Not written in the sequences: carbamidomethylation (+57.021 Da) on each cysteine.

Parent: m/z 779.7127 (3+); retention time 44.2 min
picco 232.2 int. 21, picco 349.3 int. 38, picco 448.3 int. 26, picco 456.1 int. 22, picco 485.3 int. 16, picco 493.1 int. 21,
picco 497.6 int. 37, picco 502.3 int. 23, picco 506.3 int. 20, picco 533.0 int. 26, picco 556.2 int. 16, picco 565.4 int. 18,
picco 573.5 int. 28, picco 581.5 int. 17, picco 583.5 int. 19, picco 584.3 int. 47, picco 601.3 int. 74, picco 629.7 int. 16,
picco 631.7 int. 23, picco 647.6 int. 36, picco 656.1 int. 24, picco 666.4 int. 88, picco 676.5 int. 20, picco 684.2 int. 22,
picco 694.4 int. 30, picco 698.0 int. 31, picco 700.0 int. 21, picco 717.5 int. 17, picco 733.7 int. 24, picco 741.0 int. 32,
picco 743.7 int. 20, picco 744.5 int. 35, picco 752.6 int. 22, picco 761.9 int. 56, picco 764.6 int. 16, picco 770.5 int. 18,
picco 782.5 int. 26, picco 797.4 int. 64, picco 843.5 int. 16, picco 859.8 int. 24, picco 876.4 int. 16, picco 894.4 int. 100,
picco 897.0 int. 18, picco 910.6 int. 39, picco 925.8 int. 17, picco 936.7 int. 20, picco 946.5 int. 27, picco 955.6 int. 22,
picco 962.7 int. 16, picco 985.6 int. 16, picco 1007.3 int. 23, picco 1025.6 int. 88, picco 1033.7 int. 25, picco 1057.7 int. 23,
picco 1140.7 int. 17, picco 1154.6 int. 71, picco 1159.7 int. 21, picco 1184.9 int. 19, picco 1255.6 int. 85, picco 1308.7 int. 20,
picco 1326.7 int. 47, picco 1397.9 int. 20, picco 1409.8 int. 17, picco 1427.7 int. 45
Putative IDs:
* CVNAGVPVITATEMLDSMVSSR | 99%
Modifications: only the fixed ones; Chemical formula: C96H165N27O34S3; Calculated mass: 2336.1174 Da; Precursor error: -0.5 ppm; Explained intensity: 50%; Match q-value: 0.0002; Measured neutral mass: 2336.116 Da; Order taken from the database: C1-G5, P7-V8, L15-D16, S17-M18, S20-R22
Peaks accounted for:
a2: 232.2
y3: 349.3
y4: 448.3
b5-NH3: 485.3
b5: 502.3
b10++: 506.3
b11-H2O++: 533.0
b12-H2O++: 583.5
b6-NH3: 584.3
b6: 601.3
y6: 666.4
b8: 797.4
y8-H2O: 876.4
y8: 894.4
b9: 910.6
b18-H2O++: 936.7
y9: 1025.6
y10: 1154.6
y11: 1255.6
y12: 1326.7
y13: 1427.7

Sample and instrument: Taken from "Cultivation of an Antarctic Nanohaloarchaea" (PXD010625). Recorded for this sample: run type: fraction series; organism: Candidatus Nanohaloarchaeum antarcticus with Halorubrum lacusprofundi (enrichment co-culture); material: cells (whole cell protein extract); extract: SDS-PAGE gel slice, in-gel trypsin digest; fraction: gel slice 95-175 kDa. The digestion used trypsin. Note that the instrument was Orbitrap Fusion Lumos. Expect fragment mass errors of up to 0.5 m/z.